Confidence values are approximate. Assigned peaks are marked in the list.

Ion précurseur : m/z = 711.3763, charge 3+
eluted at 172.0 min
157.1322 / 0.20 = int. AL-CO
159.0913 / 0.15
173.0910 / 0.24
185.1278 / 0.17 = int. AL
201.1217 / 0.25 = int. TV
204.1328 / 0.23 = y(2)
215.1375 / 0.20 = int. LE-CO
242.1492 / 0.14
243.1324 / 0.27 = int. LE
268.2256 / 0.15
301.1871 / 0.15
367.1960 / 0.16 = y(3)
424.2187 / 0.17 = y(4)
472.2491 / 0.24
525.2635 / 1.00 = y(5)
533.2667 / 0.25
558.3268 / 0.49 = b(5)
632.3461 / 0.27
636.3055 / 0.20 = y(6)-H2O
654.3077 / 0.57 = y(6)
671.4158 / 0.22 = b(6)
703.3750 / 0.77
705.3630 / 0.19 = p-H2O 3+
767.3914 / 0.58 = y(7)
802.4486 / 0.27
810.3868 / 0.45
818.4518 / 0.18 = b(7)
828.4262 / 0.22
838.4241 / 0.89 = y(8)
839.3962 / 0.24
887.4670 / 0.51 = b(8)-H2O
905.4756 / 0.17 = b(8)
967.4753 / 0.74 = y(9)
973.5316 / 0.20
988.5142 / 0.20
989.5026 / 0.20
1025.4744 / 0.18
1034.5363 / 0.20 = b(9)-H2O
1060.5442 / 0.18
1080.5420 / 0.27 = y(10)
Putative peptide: IPTVFLM(ox)SFLEALETGYGK, fairly high, 90%
Mods: oxidation on M7
Calculated mass: 2131.0911 Da
Precursor error: +7.5 ppm
Intensity explained: 64%
Backbone bonds with an ion: 13 of 18
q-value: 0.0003
Source protein: Dual specificity calcium/calmodulin-dependent 3',5'-cyclic nucleotide phosphodiesterase 1B (Pde1b, Q01065)
Protein positions: 198-216
Organism: Mus musculus
Precursor neutral mass: 2131.107 Da

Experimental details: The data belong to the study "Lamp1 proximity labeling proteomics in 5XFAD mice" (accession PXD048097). Source organism: Mus musculus. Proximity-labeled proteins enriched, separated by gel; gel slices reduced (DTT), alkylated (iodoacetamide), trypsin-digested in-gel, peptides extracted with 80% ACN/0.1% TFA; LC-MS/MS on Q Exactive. Experimental condition: treatment: proximity labeling with Lamp1 bait. The digestion used trypsin. Peptides were fragmented with HCD and the spectra were recorded on Q Exactive.